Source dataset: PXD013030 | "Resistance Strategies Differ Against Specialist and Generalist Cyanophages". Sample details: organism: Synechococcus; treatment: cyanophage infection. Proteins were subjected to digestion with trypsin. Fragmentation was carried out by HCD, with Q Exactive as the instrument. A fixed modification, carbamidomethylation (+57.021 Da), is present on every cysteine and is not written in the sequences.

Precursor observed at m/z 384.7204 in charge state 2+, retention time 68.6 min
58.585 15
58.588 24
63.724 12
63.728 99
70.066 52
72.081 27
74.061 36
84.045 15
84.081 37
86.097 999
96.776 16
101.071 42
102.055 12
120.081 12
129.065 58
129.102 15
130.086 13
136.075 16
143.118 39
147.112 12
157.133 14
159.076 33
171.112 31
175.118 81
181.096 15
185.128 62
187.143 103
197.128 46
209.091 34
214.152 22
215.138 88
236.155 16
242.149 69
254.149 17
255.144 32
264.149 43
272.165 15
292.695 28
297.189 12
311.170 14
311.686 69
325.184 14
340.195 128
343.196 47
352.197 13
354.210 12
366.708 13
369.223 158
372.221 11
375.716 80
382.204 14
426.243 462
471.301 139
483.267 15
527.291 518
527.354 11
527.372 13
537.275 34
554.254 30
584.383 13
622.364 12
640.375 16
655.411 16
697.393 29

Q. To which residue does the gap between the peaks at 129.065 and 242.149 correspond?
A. They sit 113.084 apart, and that matches leucine or isoleucine (L/I) (residue mass 113.084).

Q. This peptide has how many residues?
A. 8 residues in total.

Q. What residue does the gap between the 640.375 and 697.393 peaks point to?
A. Spacing 57.018 -> glycine (G), residue mass 57.021.

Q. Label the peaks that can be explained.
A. y1 +R (175.118); y3 +PP (369.223); y4 +G (426.243); y5 +T (527.291); y5^2 (264.149); y6 +L (640.375); y7 +G (697.393); b2 +AG (129.065); b3 +L (242.149); b4 +T (343.196); y2-NH3 (255.144); y3-NH3 (352.197); y6-H2O (622.364); y6-H2O^2 (311.686); y7-H2O^2 (340.195); b4-H2O (325.184); b5-H2O (382.204); a2 (101.071); a3 (214.152); precursor-H2O^2 (375.716); internal GL-CO (143.118); internal TG (159.076); internal GL (171.112); internal LT-CO (187.143); internal LT-H2O (197.128); internal LT (215.138); Imm-P (70.066); Imm-T (74.061); Imm-L/I (86.097)

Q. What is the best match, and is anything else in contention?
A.
#1 AGLTGPPR	99%

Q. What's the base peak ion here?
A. m/z 86.097, ion Imm-L/I, the immonium ion of leucine or isoleucine.

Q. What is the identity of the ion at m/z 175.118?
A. The ion y1 gives the peak at m/z 175.118; it corresponds to the last residue (R), charge 1+.

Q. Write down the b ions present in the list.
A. b2, b3 and b4.

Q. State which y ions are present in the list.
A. y1, y3, y4, y5, y6 and y7.